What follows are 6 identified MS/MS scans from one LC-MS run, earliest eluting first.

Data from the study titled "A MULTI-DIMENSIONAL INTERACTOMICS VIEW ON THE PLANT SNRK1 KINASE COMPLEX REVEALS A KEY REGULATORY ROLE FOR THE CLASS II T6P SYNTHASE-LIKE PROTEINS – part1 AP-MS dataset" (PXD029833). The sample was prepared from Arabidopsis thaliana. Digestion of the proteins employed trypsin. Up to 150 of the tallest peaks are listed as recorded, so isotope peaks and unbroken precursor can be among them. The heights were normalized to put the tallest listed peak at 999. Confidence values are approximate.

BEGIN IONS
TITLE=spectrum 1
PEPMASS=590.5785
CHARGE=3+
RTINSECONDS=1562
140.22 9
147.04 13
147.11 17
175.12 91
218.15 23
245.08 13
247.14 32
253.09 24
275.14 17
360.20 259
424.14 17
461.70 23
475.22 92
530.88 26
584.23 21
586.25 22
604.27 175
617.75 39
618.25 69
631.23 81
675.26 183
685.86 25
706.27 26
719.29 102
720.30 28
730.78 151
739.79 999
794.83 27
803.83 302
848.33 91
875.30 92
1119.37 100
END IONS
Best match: YKEDRDDEDEDGQR
Assignment confidence: 99%
Precursor neutral mass: 1768.714 Da
Matched peaks:
175.12  y1
360.20  y3
475.22  y4
604.27  y5
719.29  y6
848.33  y7
617.75  y10++
675.26  y11++
739.79  y12++
803.83  y13++
461.70  b7++
586.25  y5-H2O
730.78  y12-H2O++
794.83  y13-H2O++
275.14  b2-NH3
245.08  internal-ED

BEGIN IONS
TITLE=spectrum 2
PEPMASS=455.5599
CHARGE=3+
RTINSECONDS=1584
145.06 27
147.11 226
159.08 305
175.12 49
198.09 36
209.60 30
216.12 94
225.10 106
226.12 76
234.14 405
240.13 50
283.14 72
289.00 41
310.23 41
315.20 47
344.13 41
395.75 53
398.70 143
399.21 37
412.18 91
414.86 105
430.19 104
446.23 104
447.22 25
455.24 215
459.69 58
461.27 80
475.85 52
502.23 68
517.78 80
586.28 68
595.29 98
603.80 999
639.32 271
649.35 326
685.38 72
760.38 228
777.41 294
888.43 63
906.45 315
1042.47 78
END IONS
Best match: SAGDKEQSTNLSK
Assignment confidence: 99%
Precursor neutral mass: 1363.658 Da
Matched peaks:
147.11  y1
234.14  y2
461.27  y4
649.35  y6
777.41  y7
906.45  y8
517.78  y9++
603.80  y11++
639.32  y12++
159.08  b2
760.38  y7-NH3
595.29  y11-NH3++
198.09  b3-H2O
430.19  internal-GDKE

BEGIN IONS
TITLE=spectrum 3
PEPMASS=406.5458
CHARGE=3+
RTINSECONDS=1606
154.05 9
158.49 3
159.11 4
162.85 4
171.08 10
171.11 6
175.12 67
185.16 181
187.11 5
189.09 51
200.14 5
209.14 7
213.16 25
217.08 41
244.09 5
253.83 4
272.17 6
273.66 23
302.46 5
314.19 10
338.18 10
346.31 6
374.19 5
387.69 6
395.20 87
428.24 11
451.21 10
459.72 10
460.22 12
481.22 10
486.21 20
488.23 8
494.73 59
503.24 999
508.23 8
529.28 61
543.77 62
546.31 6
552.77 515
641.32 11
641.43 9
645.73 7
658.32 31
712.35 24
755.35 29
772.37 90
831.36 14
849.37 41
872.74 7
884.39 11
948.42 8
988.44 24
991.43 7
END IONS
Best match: IVSENETNRR
Assignment confidence: 99%
Precursor neutral mass: 1216.616 Da
Matched peaks:
175.12  y1
546.31  y4
273.66  y4++
338.18  y5++
395.20  y6++
459.72  y7++
503.24  y8++
552.77  y9++
213.16  b2
314.19  y2-NH3
428.24  y3-NH3
529.28  y4-NH3
658.32  y5-NH3
772.37  y6-NH3
451.21  y7-NH3++
988.44  y8-NH3
494.73  y8-NH3++
543.77  y9-H2O++
755.35  b7-H2O
185.16  a2
159.11  internal-VS-CO
187.11  internal-VS
189.09  internal-SE-CO
217.08  internal-SE
244.09  internal-EN

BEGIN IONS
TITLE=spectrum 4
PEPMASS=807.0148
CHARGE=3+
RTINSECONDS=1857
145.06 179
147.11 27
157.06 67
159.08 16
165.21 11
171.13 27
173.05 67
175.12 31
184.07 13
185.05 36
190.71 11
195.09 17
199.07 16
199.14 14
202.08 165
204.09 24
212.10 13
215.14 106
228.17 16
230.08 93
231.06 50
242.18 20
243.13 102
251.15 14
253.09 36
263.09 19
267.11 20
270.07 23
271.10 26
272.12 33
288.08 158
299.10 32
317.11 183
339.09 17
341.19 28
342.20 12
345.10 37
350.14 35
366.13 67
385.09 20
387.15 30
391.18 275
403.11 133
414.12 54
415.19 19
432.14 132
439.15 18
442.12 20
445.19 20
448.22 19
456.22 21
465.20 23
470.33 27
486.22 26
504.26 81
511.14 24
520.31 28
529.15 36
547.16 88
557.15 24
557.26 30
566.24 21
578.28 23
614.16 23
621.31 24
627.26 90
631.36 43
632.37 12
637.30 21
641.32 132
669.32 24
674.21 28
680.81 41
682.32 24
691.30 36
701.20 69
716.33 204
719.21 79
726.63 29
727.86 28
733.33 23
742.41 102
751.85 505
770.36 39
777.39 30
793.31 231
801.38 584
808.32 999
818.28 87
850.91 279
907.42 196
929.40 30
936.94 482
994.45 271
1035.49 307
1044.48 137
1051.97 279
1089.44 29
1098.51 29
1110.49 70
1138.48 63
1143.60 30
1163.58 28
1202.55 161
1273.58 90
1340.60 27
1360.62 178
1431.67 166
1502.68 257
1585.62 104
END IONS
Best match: SGGDDDGDVVAASASAHHEHIKDE
Assignment confidence: 99%
Precursor neutral mass: 2418.023 Da
Matched peaks:
263.09  y2
391.18  y3
504.26  y4
641.32  y5
770.36  y6
907.42  y7
1044.48  y8
1202.55  y10
1273.58  y11
637.30  y11++
1360.62  y12
680.81  y12++
1431.67  y13
716.33  y13++
1502.68  y14
751.85  y14++
801.38  y15++
850.91  y16++
936.94  y18++
994.45  y19++
1051.97  y20++
145.06  b2
202.08  b3
317.11  b4
432.14  b5
547.16  b6
719.21  b8
818.28  b9
184.07  b3-H2O
299.10  b4-H2O
414.12  b5-H2O
529.15  b6-H2O
701.20  b8-H2O
159.08  internal-AS
173.05  internal-GD
199.14  internal-VV
230.08  internal-GGD
231.06  internal-DD
242.18  internal-IK
267.11  internal-HE
272.12  internal-GDV
288.08  internal-GDD
345.10  internal-GGDD
387.15  internal-DGDV
403.11  internal-GDDD

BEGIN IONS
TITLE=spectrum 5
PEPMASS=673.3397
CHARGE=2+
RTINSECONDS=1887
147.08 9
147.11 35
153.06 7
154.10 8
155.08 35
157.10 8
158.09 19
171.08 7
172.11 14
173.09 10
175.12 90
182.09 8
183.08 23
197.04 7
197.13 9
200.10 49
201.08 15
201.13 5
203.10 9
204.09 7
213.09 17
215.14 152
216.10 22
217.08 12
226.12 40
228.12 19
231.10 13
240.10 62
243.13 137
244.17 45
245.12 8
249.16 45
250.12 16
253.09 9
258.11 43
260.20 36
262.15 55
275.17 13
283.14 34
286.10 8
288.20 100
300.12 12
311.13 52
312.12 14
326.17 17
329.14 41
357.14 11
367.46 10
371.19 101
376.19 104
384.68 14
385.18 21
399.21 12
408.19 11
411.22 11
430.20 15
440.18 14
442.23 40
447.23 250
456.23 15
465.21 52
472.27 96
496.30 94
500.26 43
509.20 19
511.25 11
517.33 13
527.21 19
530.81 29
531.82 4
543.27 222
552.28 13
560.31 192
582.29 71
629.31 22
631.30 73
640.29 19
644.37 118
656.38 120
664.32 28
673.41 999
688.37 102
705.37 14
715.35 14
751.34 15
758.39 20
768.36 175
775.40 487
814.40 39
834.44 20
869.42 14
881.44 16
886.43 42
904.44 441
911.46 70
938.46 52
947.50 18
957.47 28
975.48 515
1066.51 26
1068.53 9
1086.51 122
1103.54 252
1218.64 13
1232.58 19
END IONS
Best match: LEQAESQLANSR
Assignment confidence: 99%
Precursor neutral mass: 1344.665 Da
Matched peaks:
175.12  y1
262.15  y2
376.19  y3
447.23  y4
560.31  y5
688.37  y6
775.40  y7
904.44  y8
975.48  y9
1103.54  y10
552.28  y10++
1232.58  y11
243.13  b2
371.19  b3
442.23  b4
158.09  y1-NH3
245.12  y2-NH3
430.20  y4-NH3
886.43  y8-H2O
957.47  y9-H2O
1086.51  y10-NH3
543.27  y10-H2O++
640.29  b6-H2O
881.44  b8-H2O
1066.51  b10-H2O
215.14  a2
172.11  internal-QA-CO
200.10  internal-QA
216.10  internal-SQ
217.08  internal-ES
240.10  internal-EQ-H2O
258.11  internal-EQ
311.13  internal-EQA-H2O
329.14  internal-EQA

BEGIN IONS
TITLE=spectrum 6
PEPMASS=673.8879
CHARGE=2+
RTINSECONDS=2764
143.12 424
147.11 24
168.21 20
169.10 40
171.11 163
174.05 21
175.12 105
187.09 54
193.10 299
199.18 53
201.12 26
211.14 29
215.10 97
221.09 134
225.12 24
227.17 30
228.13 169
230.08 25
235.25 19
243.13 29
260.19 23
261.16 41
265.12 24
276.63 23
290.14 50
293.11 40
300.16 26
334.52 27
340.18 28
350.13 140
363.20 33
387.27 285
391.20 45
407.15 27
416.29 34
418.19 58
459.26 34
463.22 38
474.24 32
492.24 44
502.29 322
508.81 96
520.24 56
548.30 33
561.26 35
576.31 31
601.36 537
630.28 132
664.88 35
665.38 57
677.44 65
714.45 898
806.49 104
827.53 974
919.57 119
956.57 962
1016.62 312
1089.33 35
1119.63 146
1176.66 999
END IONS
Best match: GIGYELLVDVLR
Assignment confidence: 99%
Precursor neutral mass: 1345.761 Da
Matched peaks:
175.12  y1
387.27  y3
502.29  y4
601.36  y5
714.45  y6
827.53  y7
956.57  y8
1119.63  y9
1176.66  y10
171.11  b2
228.13  b3
391.20  b4
520.24  b5
143.12  a2
363.20  a4
492.24  a5
664.88  p-H2O++
193.10  internal-GY-CO
199.18  internal-LL-CO
215.10  internal-VD
221.09  internal-GY
225.12  internal-EL-H2O
227.17  internal-LL
243.13  internal-EL
265.12  internal-YE-CO
293.11  internal-YE
350.13  internal-GYE
463.22  internal-IGYE
665.38  p-H2O++ iso1